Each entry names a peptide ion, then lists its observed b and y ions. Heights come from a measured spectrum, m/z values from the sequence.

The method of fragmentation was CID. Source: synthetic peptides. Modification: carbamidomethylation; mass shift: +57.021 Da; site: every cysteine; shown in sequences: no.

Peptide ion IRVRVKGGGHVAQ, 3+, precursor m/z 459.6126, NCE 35
147.076 120 y1+
218.114 140 y2+
317.182 20 y3+
405.277 70 b7++
454.241 120 y4+
530.828 380 b10++
554.323 10 y11++
580.362 559 b11++
615.881 999 b12++
625.305 20 y7+

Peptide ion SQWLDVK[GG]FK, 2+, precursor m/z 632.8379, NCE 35
216.098 330 b2+
294.181 120 y2+
402.177 380 b3+
486.251 20 b7++
515.261 190 b4+
525.293 240 y7++
536.319 380 y3+
559.785 10 b8++
589.322 50 y8++
635.388 10 y4+
729.357 120 b6+
750.414 769 y5+
863.499 639 y6+
971.495 80 b7+
1049.578 999 y7+
1118.563 110 b8+

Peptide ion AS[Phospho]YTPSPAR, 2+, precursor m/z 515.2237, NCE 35
175.119 90 y1+
239.043 30 b2+
246.156 10 y2+
343.209 160 y3+
396.206 30 y7++
402.106 30 b3+
430.241 50 y4+
479.705 40 y8++
503.154 360 b4+
527.294 999 y5+
600.207 30 b5+
628.341 110 y6+
687.239 80 b6+
791.405 50 y7+
855.328 60 b8+

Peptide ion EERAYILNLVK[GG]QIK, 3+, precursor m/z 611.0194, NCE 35
243.619 180 b4++
259.092 30 b2+
260.197 130 y2+
315.700 50 y4++
325.151 50 b5++
365.235 170 y5++
381.693 30 b6++
388.255 140 y3+
415.194 80 b3+
421.777 210 y6++
438.235 110 b7++
478.798 200 y7++
486.231 240 b4+
495.256 400 b8++
535.340 350 y8++
551.798 639 b9++
601.332 969 b10++
630.393 939 y4+
649.294 170 b5+
673.414 100 y10++
708.932 80 y11++
722.401 250 b11++
729.462 999 y5+
762.378 450 b6+
786.431 290 b12++
842.546 440 y6+
851.504 240 y13++
875.462 290 b7+
956.589 270 y7+
989.505 330 b8+
1069.673 30 y8+
1102.589 140 b9+
1201.658 120 b10+

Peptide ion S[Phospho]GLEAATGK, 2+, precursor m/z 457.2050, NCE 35
147.113 10 y1+
204.134 120 y2+
225.027 20 b2+
305.182 190 y3+
338.111 719 b3+
345.195 10 y7++
376.219 190 y4+
447.256 629 y5+
467.154 100 b4+
538.191 110 b5+
576.299 999 y6+
609.228 90 b6+
689.383 20 y7+
710.276 110 b7+
767.297 20 b8+

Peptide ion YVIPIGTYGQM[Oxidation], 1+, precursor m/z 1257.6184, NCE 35
514.197 60 y4+
615.244 20 y5+
672.266 90 y6+
744.429 20 b7+
882.403 999 y8+
907.492 80 b8+
964.514 20 b9+
995.487 180 y9+
1092.572 120 b10+

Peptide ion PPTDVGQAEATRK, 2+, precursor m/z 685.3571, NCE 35
195.113 10 b2+
296.160 80 b3+
303.214 20 y2+
404.262 50 y3+
411.187 629 b4+
430.733 20 y8++
475.299 240 y4+
480.267 90 y9++
510.256 190 b5+
537.781 30 y10++
567.277 30 b6+
588.304 170 y11++
604.341 110 y5+
612.304 480 b12++
636.831 999 y12++
675.378 340 y6+
695.336 40 b7+
766.373 30 b8+
803.437 70 y7+
860.458 519 y8+
895.416 160 b9+
959.527 509 y9+
966.453 30 b10+
1067.500 20 b11+
1074.554 100 y10+
1175.601 120 y11+
1272.654 100 y12+

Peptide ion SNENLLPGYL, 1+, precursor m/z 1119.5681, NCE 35
449.239 679 y4+
558.252 70 b5+
562.324 210 y5+
671.336 999 b6+
675.408 30 y6+
768.389 50 b7+
789.451 30 y7+
825.410 100 b8+
918.493 50 y8+
988.473 989 b9+
1032.536 30 y9+

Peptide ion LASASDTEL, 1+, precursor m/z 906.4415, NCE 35
343.198 36 b4+
362.192 24 y3+
430.230 36 b5+
545.257 202 b6+
564.251 119 y5+
635.288 95 y6+
646.304 345 b7+
722.320 369 y7+
775.347 999 b8+
793.357 48 y8+

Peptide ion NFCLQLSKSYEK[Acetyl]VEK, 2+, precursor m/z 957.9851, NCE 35
276.155 10 y2+
375.224 80 y3+
422.149 260 b3+
526.785 20 y8++
535.233 100 b4+
545.329 250 y4+
663.292 130 b5+
674.372 80 y5+
685.824 20 b11++
690.872 30 y11++
747.414 80 y12++
770.877 160 b12++
776.376 170 b6+
820.411 50 b13++
827.429 579 y13++
837.435 200 y6+
863.408 130 b7+
884.932 60 b14++
900.964 230 y14++
924.467 689 y7+
991.503 40 b8+
1052.562 400 y8+
1078.535 120 b9+
1139.594 999 y9+
1241.598 50 b10+
1252.678 589 y10+
1370.641 230 b11+
1380.737 380 y11+
1493.821 220 y12+
1540.746 110 b12+
1639.815 200 b13+
1653.852 70 y13+
1768.857 70 b14+

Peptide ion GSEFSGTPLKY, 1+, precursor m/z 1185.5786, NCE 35
421.172 20 b4+
423.260 20 y3+
520.313 999 y4+
565.225 20 b6+
621.361 80 y5+
666.273 60 b7+
678.382 110 y6+
763.326 10 b8+
765.414 180 y7+
876.410 150 b9+
912.483 390 y8+
1004.505 140 b10+
1041.525 90 y9+
1128.557 20 y10+

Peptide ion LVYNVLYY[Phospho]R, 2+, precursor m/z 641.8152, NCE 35
213.160 90 b2+
347.652 10 y4++
376.223 80 b3+
397.186 60 y5++
418.149 100 y2+
454.207 40 y6++
490.266 120 b4+
535.739 629 y7++
581.212 420 y3+
585.273 90 y8++
589.334 450 b5+
694.296 999 y4+
702.419 160 b6+
793.364 200 y5+
865.482 40 b7+
907.407 280 y6+
1070.471 410 y7+
1108.511 40 b8+
1169.539 20 y8+

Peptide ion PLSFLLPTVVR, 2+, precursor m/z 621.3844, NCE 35
211.144 90 b2+
274.187 20 y2+
298.176 90 b3+
399.266 30 y7++
445.245 90 b4+
474.303 20 y4+
558.329 270 b5+
571.356 999 y5+
572.858 270 y10++
671.413 440 b6+
684.440 589 y6+
768.465 10 b7+
797.524 320 y7+
944.593 160 y8+
1031.625 519 y9+
1067.650 20 b10+
1144.709 30 y10+